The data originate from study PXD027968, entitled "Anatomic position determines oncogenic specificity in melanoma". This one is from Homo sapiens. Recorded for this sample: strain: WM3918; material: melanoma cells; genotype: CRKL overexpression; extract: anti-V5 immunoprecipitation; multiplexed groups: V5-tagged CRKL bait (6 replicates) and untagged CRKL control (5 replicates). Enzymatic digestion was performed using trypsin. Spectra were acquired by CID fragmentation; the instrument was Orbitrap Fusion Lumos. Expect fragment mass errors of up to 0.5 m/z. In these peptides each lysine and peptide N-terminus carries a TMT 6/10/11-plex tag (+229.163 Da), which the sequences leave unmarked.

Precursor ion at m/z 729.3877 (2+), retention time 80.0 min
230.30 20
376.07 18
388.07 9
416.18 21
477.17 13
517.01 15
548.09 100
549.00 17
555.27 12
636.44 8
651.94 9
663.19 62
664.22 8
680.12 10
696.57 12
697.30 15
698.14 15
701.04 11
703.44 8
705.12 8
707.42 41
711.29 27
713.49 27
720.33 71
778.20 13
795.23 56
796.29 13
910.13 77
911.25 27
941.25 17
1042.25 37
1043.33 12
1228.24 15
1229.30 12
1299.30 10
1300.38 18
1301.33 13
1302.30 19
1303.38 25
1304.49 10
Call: WTYDDATK
Confidence: 99%
Other contenders: -
Modified residues: only the fixed ones
Precursor mass error: +0.3 ppm
Matched intensity: 64%
Backbone bonds with an ion: 7 of 7
Protein match: Immunoglobulin G-binding protein G (spg, P06654)
Peptide ends: one end was not made by the enzyme
Identified fragments: {"y1": 376.07, "a1": 388.07, "b1": 416.18, "y2": 477.17, "b2": 517.01, "y3": 548.09, "y3 13C": 549.00, "y4": 663.19, "y4 13C": 664.22, "b3": 680.12, "prec-18^2": 720.33, "y5": 778.20, "b4": 795.23, "b4 13C": 796.29, "b5": 910.13, "b5 13C": 911.25, "y6": 941.25, "y7": 1042.25, "y7 13C": 1043.33}